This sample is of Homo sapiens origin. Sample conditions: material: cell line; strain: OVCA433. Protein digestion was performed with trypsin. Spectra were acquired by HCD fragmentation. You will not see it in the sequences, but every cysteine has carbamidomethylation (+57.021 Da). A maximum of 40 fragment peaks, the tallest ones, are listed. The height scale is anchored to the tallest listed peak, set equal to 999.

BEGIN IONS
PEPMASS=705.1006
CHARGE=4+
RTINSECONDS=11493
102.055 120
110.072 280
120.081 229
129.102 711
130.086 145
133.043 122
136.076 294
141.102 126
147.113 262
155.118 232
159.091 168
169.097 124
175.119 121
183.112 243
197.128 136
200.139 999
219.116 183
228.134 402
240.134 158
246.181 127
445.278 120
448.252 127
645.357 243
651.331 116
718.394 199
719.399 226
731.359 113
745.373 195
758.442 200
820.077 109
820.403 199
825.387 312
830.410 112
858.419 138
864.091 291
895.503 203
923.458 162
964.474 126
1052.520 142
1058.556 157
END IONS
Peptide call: NLTEGLKESPVCTSGWYHLAEAQVK
Posterior probability: 99%
Modified residues: only the fixed ones
Chemical formula: C124H193N33O40S
Calculated monoisotopic mass: 2816.3803 Da
Observed mass: 2816.373 Da
What each peak is: Imm-E 102.055, Imm-H 110.072, y1-H2O 129.102, y1-NH3 130.086, Imm-C(cam) 133.043, Imm-Y 136.076, y1 147.113, Imm-W 159.091, internal-PV 197.128, a2 200.139, b2 228.134, y2 246.181, y4 445.278, y8++ 448.252, y6 645.357, y11++ 651.331, y13++ 745.373, y7 758.442, y14++ 825.387, y22+++ 830.410, y23+++ 864.091, y8 895.503, y16++ 923.458, b10-NH3 1052.520, y9 1058.556